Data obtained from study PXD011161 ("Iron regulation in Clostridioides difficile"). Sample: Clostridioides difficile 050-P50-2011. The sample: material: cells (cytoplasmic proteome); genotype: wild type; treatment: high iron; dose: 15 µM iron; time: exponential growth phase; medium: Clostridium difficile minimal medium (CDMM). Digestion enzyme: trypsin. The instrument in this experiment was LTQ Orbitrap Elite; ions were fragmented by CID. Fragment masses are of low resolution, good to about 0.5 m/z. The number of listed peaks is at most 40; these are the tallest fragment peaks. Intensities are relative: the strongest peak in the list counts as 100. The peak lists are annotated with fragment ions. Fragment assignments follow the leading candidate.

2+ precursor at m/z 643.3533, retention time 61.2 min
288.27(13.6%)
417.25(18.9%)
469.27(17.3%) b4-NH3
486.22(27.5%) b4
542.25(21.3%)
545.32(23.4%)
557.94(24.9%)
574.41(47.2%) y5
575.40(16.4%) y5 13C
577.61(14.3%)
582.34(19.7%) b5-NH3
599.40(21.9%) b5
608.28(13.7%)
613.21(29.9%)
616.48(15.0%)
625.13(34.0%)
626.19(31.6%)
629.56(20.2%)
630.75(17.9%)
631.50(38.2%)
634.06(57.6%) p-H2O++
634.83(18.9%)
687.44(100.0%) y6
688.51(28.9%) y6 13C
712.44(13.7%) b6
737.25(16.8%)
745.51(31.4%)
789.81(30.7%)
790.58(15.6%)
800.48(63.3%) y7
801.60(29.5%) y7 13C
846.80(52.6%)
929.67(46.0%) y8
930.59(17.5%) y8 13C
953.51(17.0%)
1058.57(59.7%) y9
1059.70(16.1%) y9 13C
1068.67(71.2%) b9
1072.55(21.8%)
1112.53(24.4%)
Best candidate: LNEEILNELAK (99%)
Modified residues: none; Elemental formula: C56H96N14O20; Error: -0.4 ppm; Neutral mass: 1284.692 Da; Order not fixed by the main ion series: L1-N2, N7-L9, A10-K11